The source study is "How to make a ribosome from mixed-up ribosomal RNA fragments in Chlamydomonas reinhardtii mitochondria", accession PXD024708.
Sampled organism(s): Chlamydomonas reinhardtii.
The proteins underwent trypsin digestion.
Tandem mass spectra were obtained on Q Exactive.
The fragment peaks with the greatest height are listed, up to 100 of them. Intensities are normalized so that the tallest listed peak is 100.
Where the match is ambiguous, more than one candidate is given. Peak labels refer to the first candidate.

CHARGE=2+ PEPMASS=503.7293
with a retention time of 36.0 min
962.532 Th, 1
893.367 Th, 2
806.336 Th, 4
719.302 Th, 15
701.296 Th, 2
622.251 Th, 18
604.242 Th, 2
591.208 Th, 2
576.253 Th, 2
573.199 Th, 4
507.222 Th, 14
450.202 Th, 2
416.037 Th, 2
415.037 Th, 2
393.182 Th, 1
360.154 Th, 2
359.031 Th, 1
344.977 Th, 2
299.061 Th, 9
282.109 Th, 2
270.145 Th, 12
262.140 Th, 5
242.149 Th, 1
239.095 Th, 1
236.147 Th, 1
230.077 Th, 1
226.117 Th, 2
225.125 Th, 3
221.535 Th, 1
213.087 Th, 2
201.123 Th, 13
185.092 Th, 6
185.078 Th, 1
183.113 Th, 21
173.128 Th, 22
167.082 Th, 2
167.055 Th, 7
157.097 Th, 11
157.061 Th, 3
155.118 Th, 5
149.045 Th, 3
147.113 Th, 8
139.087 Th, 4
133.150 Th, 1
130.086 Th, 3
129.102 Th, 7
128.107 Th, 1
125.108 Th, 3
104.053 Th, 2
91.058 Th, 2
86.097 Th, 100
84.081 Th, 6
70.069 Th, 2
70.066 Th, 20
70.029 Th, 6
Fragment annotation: 147.113 (y_1) | 262.140 (y_2) | 393.182 (y_3) | 450.202 (y_4) | 507.222 (y_5) | 622.251 (y_6) | 719.302 (y_7) | 360.154 (y_7 2+) | 806.336 (y_8) | 893.367 (y_9) | 201.123 (b_2) | 129.102 (y_1-H2O) | 130.086 (y_1-NH3) | 604.242 (y_6-H2O) | 701.296 (y_7-H2O) | 183.113 (b_2-H2O) | 270.145 (b_3-H2O) | 173.128 (a_2) | 157.097 (internal-SP-CO) | 167.082 (internal-SP-H2O) | 185.092 (internal-SP) | 213.087 (internal-PN[Deamidated]) | 230.077 (internal-N[Deamidated]GG) | 573.199 (internal-PN[Deamidated]GGMD) | 70.066 (immonium P) | 84.081 (immonium K-NH3) | 86.097 (immonium L/I) | 104.053 (immonium M)
Best hit: LSSPN[Deamidated]GGMDK [confident, 99%]
Mods: deamidation on N5; Monoisotopic mass: 1005.4437 Da; Mass error: +0.3 ppm; Observed mass: 1005.444 Da; Order taken from the database: none